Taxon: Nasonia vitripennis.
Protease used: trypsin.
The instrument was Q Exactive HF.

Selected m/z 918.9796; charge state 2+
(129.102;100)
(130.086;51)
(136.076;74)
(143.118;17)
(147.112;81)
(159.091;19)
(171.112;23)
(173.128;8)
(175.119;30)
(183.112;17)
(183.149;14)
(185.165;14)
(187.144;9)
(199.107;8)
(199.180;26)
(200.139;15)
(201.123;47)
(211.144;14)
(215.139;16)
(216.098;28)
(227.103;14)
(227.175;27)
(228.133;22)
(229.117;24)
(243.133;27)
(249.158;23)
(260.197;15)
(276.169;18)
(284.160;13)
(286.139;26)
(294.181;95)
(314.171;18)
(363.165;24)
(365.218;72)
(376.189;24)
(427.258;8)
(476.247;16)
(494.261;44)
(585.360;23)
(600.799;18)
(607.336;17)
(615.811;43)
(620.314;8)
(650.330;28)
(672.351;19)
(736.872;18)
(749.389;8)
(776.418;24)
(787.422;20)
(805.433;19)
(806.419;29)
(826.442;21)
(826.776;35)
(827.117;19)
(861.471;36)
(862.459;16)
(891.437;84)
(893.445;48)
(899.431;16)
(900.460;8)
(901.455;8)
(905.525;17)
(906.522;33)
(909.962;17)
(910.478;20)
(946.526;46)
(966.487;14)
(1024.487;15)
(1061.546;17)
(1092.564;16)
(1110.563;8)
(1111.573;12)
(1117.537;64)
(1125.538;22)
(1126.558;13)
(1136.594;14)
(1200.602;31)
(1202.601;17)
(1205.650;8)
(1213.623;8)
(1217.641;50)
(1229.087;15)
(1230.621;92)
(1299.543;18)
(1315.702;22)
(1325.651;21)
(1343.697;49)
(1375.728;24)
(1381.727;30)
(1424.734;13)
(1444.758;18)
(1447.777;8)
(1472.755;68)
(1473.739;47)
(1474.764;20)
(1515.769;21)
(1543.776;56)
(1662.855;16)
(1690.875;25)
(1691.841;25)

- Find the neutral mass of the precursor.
  That works out to 1835.945 Da: (m/z − 1.00728) × 2.

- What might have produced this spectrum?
  DLFMLRDPELIEAFK, 0.99

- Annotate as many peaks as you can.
  129.10 is y1-H2O, 294.18 is y2, 1230.62 is b10, 891.44 is b7, 147.11 is y1, 365.22 is y3, 1472.76 is b12, 1117.54 is b9, 1543.78 is b13, 130.09 is y1-NH3, 1217.64 is y10, 1343.70 is b11, 201.12 is a2, 946.53 is y8, 494.26 is y4, 615.81 is b10^2, 861.47 is y14^2, 1200.60 is y10-NH3, 227.18 is internal LI, 243.13 is internal EL, 199.18 is internal LI-CO, 1690.88 is b14, 229.12 is b2, 376.19 is b3, 776.42 is b6, 1315.70 is a11, 910.48 is parent-NH3^2, 672.35 is b11^2, 314.17 is internal IEA, 276.17 is y2-H2O, 736.87 is b12^2, 1444.76 is y12-NH3, 607.34 is y5, 909.96 is parent-H2O^2, 1061.55 is y9, 215.14 is internal EL-CO, 1662.86 is a14, 476.25 is y4-H2O, 227.10 is internal PE, 199.11 is internal PE-CO, 620.31 is b5